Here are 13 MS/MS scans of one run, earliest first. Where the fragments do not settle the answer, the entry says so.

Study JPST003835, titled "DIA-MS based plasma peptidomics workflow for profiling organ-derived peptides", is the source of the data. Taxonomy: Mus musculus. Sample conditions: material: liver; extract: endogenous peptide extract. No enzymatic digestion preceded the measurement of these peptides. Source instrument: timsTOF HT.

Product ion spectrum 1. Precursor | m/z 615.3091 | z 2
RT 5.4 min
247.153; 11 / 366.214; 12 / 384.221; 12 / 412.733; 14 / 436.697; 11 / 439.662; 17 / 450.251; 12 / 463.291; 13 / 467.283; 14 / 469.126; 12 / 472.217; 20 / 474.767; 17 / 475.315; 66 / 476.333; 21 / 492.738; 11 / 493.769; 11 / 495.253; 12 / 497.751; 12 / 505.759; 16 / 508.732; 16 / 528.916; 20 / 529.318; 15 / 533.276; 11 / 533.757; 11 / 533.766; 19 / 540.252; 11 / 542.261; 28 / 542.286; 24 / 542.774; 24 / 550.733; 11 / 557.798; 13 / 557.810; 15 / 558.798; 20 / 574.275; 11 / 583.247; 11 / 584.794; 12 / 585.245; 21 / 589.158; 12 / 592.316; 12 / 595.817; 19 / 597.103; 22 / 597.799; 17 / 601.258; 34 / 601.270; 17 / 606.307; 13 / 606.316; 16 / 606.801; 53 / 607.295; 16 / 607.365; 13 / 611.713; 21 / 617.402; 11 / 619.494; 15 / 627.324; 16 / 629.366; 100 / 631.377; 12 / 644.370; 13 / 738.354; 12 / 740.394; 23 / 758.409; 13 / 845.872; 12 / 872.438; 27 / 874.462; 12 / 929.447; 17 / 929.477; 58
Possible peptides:
1. DGKGNEPGTKVQ, 0.99
Bond coverage: 6 of 11
Source protein: DnaJ homolog subfamily A member 3, mitochondrial (Dnaja3, Q99M87)
Assigned peaks:
- y6+, 629.37
- y9+, 929.48
- p-NH3++, 606.80
- b6+, 601.26
- y8+, 872.44
- y7-H2O+, 740.39
- b5+, 472.22
- b11-NH3++, 533.77
- y11++, 557.80
- y7+, 758.41
- p-H2O++, 606.31
- b11-H2O++, 533.28
- b10++, 492.74
- b6-H2O+, 583.25

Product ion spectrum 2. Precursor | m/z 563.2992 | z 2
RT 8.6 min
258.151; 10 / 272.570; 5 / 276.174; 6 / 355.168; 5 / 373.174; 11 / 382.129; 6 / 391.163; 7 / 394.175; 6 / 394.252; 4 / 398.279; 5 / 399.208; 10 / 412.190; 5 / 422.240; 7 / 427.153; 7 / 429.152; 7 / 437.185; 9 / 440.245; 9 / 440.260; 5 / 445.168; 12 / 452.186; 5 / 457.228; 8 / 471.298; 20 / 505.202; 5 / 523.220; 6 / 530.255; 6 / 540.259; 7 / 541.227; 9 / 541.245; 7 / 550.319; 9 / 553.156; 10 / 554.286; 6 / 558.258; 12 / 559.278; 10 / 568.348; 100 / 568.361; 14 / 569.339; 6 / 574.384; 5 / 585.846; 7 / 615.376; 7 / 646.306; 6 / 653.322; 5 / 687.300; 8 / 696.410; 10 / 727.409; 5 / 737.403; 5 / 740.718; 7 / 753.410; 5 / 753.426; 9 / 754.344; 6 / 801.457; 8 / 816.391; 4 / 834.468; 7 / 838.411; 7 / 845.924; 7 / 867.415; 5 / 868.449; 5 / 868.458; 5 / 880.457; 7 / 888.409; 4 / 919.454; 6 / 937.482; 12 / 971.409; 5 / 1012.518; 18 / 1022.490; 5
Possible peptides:
1. LGSDGQPPVQK, 0.99
Bond coverage: 6 of 10
Source protein: Major vault protein (Mvp, Q9EQK5)
Assigned peaks:
- y5+, 568.35
- y4+, 471.30
- y10+, 1012.52
- y9-H2O+, 937.48
- b6+, 558.26
- b4+, 373.17
- b3+, 258.15
- y6+, 696.41
- y7+, 753.43
- b6-NH3+, 541.23
- internal QPPV, 422.24
- y8+, 868.45
- b5-H2O+, 412.19
- b4-H2O+, 355.17

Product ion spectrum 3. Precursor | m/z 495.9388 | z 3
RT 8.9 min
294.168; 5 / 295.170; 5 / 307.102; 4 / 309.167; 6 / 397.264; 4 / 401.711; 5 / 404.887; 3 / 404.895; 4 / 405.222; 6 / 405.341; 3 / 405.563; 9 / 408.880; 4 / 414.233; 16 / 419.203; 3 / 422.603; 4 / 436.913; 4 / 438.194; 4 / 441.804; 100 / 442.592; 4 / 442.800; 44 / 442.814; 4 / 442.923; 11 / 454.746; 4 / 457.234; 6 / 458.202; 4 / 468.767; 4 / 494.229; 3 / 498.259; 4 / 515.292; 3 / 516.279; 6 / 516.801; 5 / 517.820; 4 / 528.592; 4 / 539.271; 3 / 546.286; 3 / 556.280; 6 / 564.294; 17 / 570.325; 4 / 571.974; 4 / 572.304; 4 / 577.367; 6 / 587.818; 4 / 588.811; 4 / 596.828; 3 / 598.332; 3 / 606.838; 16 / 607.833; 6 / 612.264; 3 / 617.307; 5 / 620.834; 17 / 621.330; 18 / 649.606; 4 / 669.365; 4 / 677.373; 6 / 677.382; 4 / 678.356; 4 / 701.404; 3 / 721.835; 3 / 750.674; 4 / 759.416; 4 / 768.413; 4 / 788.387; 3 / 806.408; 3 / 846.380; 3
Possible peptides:
1. RHPPENGKPNILN, 0.99
Bond coverage: 7 of 12
Source protein: Beta-2-microglobulin (B2m, P01887)
Assigned peaks:
- b11++ isotope, 621.33
- b11++, 620.83
- b10++, 564.29
- b5++, 309.17
- b12++, 677.37
- b2+, 294.17
- b5+, 617.31
- y11-H2O++, 587.82
- b9-H2O++, 498.26
- y5+, 570.33
- b7+, 788.39
- y11++, 596.83

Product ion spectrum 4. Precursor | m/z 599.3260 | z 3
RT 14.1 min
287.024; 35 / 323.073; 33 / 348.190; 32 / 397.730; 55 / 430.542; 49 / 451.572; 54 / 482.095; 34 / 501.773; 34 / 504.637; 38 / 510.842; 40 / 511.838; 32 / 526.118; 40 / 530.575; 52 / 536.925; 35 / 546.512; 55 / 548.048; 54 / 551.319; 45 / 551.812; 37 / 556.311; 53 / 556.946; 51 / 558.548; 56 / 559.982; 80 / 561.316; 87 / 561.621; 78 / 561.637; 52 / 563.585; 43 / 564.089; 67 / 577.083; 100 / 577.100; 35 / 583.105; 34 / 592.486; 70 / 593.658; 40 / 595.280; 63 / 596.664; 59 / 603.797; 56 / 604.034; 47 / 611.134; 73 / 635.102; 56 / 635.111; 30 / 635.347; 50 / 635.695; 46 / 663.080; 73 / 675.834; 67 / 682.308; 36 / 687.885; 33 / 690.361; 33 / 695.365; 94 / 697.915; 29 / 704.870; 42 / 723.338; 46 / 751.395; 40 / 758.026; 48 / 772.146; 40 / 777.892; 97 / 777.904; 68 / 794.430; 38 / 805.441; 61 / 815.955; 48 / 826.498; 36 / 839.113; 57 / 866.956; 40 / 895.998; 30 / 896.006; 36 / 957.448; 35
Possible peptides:
1. IKGAGHMVPTDKPRAAF, 0.90
Bond coverage: 5 of 16
Source protein: Lysosomal protective protein (Ctsa, P16675)
Assigned peaks:
- y15++, 777.89
- b7+, 695.37
- y5+, 561.32
- b16++, 815.96
- y13-H2O++, 704.87
- p-NH3+++, 593.66
- b8+, 794.43
- y9++, 501.77
- b7++, 348.19

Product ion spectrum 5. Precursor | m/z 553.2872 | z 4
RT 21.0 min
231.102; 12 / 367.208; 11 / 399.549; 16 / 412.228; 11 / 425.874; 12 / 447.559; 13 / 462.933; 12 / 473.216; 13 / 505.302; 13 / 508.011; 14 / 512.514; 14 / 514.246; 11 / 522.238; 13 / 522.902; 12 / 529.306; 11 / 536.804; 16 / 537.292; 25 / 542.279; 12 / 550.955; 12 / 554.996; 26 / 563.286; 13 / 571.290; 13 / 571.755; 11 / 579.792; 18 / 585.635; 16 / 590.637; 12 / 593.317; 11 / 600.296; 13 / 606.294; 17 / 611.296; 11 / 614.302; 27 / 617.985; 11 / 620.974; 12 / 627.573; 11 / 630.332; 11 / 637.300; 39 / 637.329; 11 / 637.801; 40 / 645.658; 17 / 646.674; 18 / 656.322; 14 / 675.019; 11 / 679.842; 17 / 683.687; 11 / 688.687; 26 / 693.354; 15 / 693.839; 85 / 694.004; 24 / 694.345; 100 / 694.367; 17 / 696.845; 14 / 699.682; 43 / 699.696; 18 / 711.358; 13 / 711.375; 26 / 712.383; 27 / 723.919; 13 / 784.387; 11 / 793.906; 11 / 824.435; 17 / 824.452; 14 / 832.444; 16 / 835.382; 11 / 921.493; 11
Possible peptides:
1. IGTVHQQQHEDILSKTFTQ, 0.90
Bond coverage: 7 of 18
Source protein: 2-oxoadipate dehydrogenase complex component E1 (Dhtkd1, A2ATU0)
Assigned peaks:
- y6-NH3+, 694.35
- b12++, 693.84
- y18+++, 699.68
- b11++ isotope, 637.80
- b11++, 637.30
- b18+++, 688.69
- y6+, 711.38
- b10++, 579.79
- y6-H2O+, 693.35
- y7+, 824.45
- y2-NH3+, 231.10
- b14++, 793.91

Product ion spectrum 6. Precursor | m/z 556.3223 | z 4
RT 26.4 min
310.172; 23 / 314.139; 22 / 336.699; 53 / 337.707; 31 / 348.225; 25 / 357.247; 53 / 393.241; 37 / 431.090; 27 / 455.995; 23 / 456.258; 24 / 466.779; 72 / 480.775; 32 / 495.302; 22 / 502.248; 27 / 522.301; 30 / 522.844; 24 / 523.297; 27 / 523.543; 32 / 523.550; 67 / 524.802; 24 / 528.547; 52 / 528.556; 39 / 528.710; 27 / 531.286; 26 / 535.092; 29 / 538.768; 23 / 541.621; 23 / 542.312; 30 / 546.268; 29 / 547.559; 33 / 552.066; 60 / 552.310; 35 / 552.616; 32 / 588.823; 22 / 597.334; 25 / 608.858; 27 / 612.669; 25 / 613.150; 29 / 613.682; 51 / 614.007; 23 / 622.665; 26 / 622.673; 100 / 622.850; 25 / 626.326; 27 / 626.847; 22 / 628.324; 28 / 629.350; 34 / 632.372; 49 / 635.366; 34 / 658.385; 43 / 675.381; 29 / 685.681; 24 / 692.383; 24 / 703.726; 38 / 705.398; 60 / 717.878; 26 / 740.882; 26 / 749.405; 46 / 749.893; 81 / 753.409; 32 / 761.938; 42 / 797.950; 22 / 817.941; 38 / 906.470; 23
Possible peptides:
1. RTWKGAIFGGFKSKDSVPKL, 0.90
Bond coverage: 7 of 19
Source protein: Alcohol dehydrogenase 1 (Adh1, P00329)
Assigned peaks:
- b17+++, 622.67
- p-NH3++++, 552.07
- y13++, 705.40
- y3+, 357.25
- y6+, 658.39
- y14++, 761.94
- b5+, 629.35
- y14-NH3++, 753.41
- b8++, 480.78
- b14+++, 522.30
- b12++, 675.38
- y12-H2O++, 622.85

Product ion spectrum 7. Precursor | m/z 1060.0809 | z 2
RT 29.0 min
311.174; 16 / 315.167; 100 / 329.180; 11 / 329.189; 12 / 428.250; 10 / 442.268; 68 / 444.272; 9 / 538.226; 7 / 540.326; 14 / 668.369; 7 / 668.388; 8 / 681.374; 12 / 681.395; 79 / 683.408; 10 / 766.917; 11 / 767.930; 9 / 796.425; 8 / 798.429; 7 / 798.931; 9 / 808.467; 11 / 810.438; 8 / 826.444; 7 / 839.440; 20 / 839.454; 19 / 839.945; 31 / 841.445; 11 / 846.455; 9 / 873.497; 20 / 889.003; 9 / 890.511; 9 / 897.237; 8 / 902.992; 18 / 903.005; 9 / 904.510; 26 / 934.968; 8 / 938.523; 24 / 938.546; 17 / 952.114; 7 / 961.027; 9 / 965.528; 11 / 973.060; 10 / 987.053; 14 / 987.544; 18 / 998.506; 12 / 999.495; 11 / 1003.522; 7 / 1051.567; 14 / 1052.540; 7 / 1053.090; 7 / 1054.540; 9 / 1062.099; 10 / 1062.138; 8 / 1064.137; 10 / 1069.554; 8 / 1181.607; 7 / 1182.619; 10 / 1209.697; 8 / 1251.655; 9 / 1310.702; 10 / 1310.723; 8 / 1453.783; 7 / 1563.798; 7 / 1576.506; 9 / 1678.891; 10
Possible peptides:
1. ISQIPQENSAIKEPGVLPAQ, 0.99
Bond coverage: 11 of 19
Source protein: 1-acyl-sn-glycerol-3-phosphate acyltransferase beta (Agpat2, Q8K3K7)
Assigned peaks:
- y3+, 315.17
- y7+, 681.40
- b4+, 442.27
- y16++ isotope, 839.95
- y9+, 938.52
- y16++, 839.44
- b17++, 902.99
- b3-H2O+, 311.17
- p-NH3++, 1051.57
- b19++, 987.05
- b3+, 329.18
- y4+, 428.25
- b16++, 846.46
- y8+, 810.44
- b7+, 796.43
- y12+, 1209.70
- y19++, 1003.52
- y15-NH3+, 1563.80
- b11+, 1181.61

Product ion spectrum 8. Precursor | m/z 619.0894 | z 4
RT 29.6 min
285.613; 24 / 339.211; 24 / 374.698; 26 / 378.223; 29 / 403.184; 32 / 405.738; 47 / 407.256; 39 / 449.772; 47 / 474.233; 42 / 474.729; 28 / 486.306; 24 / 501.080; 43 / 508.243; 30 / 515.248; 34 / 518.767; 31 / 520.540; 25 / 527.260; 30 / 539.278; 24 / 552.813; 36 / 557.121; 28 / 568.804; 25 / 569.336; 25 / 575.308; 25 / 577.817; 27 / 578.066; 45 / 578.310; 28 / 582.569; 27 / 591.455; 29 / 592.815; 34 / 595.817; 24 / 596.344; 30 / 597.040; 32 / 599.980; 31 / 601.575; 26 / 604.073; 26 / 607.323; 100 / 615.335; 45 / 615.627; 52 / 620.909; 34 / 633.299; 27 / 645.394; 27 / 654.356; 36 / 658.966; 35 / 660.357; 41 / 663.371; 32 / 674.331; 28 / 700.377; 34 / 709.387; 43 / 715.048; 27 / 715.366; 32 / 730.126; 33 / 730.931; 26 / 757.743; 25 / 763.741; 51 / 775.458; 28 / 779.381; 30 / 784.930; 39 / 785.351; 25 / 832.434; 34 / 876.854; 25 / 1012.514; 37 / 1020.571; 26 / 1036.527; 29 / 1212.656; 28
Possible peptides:
1. ALQQEHKAEIITVSDGRGVKFF, 0.60
Assigned peaks:
- y20+++, 763.74
- y7++, 405.74
- y9+, 1012.51
- y12-H2O++, 654.36
- b15++, 832.43
- y12++, 663.37
- y11+, 1212.66

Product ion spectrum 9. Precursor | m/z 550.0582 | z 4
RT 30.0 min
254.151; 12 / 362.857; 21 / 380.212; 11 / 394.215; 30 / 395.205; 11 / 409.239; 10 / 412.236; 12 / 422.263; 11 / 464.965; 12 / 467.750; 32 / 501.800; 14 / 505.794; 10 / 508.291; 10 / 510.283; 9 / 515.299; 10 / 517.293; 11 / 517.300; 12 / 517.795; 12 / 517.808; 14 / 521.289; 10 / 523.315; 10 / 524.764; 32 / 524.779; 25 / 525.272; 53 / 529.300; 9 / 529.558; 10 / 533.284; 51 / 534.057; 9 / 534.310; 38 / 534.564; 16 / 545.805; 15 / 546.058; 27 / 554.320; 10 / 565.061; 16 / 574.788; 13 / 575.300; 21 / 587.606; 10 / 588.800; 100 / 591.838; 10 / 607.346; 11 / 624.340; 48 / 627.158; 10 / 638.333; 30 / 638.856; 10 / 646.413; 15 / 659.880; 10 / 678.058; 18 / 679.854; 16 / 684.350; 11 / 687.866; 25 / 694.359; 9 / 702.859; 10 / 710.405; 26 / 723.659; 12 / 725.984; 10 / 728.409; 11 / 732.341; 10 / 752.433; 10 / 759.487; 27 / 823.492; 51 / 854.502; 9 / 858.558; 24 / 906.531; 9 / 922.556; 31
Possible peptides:
1. ARRTNSTFNQVVLKRLFM(ox), 0.90
Bond coverage: 8 of 17
Source protein: Large ribosomal subunit protein eL18 (Rpl18, P35980)
Assigned peaks:
- b10++, 588.80
- y6+, 823.49
- b8++, 467.75
- b9++, 524.76
- y7+, 922.56
- b7++, 394.22
- b11++, 638.33
- p-NH3++++ isotope, 546.06
- y6-CH4SO+, 759.49
- y5+, 710.41
- b12++, 687.87
- y7-CH4SO+, 858.56
- b17+++, 678.06
- p-NH3++++, 545.81
- p-CH4SO++++, 534.06

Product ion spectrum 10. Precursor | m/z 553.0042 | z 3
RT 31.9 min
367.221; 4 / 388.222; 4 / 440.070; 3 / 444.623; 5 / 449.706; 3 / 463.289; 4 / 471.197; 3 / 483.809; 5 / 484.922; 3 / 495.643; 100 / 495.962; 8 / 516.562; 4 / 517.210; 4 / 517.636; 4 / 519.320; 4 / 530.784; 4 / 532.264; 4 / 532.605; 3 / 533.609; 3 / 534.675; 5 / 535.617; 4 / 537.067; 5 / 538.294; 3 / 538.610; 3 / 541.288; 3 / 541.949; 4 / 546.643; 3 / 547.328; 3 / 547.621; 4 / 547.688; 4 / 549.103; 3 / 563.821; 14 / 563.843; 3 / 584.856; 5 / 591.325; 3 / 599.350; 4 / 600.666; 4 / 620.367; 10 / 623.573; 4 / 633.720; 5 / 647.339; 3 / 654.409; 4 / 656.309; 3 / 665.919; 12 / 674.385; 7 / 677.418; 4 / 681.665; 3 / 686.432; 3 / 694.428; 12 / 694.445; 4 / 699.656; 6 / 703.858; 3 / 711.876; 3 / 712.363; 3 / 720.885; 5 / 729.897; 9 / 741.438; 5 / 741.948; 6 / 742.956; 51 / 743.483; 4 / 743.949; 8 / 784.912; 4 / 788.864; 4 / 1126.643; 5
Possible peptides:
1. TAPGPGLGPRVGPLLVR, 0.90
Bond coverage: 5 of 16
Source protein: Peroxisomal ATPase PEX6 (Pex6, Q99LC9)
Assigned peaks:
- y15+++, 495.64
- y15++, 742.96
- y14++, 694.43
- y13++, 665.92
- b16++, 741.95
- y14+++, 463.29
- y16+++, 519.32
- p-NH3+++, 547.33

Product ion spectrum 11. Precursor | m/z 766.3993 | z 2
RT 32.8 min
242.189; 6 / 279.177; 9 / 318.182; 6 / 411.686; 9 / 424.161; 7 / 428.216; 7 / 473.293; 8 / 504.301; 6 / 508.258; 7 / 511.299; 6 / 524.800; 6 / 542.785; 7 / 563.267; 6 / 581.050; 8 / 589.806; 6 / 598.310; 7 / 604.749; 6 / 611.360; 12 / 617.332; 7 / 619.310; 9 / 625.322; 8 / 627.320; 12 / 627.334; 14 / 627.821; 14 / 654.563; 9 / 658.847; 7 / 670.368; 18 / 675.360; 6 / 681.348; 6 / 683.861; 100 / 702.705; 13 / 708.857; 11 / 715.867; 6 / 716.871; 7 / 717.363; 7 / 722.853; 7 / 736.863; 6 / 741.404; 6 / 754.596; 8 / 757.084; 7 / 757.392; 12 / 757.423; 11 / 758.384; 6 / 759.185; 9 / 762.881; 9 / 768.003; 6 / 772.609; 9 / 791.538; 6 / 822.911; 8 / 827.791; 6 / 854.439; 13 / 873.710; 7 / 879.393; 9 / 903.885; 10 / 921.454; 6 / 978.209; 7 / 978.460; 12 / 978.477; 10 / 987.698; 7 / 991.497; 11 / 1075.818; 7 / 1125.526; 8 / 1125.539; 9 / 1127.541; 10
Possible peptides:
1. VAEQLHNEGFKLF, 0.99
Bond coverage: 10 of 12
Source protein: Carbamoyl-phosphate synthase [ammonia], mitochondrial (Cps1, Q8C196)
Assigned peaks:
- b12++, 683.86
- b11++ isotope, 627.82
- y7+, 854.44
- y5+, 611.36
- p-H2O++, 757.39
- b9+, 978.46
- b11++, 627.32
- y8+, 991.50
- b10+, 1125.54
- y12++, 716.87
- b4+, 428.22
- b10++, 563.27
- y11++, 681.35
- b8+, 921.45

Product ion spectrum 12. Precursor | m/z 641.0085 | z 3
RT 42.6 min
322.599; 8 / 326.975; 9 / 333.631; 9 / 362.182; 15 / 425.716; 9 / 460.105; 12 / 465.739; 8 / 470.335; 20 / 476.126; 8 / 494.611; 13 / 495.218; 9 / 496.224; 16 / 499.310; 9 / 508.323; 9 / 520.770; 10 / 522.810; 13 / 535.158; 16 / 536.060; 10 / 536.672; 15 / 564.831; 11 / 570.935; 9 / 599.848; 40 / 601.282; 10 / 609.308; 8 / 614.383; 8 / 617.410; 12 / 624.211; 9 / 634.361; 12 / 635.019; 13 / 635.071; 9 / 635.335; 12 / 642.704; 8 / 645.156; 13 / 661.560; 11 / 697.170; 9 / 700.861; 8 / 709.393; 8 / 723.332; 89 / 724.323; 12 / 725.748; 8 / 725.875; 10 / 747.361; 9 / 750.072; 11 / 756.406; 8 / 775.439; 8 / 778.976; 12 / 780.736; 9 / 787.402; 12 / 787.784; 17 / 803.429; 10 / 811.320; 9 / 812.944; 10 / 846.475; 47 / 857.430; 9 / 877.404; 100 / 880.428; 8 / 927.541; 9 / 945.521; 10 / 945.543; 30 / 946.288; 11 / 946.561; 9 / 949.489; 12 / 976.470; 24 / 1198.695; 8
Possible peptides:
1. HVEELDPGVVDNFPLLK, 0.90
Bond coverage: 7 of 16
Source protein: Glutathione S-transferase A3 (Gsta3, P30115)
Assigned peaks:
- b8+, 877.40
- b6+, 723.33
- y7+, 846.48
- y11++, 599.85
- y8+, 945.54
- b9+, 976.47
- y4+, 470.34
- y9++, 522.81
- y5+, 617.41
- p-NH3+++, 635.34
- b4+, 495.22
- y8-H2O+, 927.54
- y11+, 1198.70

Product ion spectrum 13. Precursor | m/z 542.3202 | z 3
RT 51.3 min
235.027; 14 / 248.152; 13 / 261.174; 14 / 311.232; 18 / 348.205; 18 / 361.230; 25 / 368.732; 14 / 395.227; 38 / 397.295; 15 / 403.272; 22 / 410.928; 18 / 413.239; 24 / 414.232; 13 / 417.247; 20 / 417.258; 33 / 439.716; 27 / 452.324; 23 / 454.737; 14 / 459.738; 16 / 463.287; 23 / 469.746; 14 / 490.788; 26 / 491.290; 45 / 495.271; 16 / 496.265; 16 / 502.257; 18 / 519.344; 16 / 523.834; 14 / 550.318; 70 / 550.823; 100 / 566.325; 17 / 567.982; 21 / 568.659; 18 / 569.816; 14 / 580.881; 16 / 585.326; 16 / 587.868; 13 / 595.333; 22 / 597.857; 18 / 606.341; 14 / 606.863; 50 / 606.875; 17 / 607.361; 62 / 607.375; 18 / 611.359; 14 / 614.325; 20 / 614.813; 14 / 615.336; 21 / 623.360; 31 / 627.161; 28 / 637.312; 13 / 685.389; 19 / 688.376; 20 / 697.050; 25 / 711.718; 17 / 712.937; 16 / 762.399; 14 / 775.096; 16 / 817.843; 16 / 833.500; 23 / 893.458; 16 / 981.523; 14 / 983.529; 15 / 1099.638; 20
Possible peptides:
1. EAVILPIKFPHLFT, 0.90
Bond coverage: 5 of 13
Assigned peaks:
- y9++, 550.32
- y10++ isotope, 607.36
- y10++, 606.86
- b4-H2O+, 395.23
- b11++, 623.36
- b4+, 413.24
- internal LPIK, 452.32
- y5+, 614.33
- y9+, 1099.64
- y10-H2O++, 597.86
- internal PHL, 348.21
- internal FPHL, 495.27
- y12++, 712.94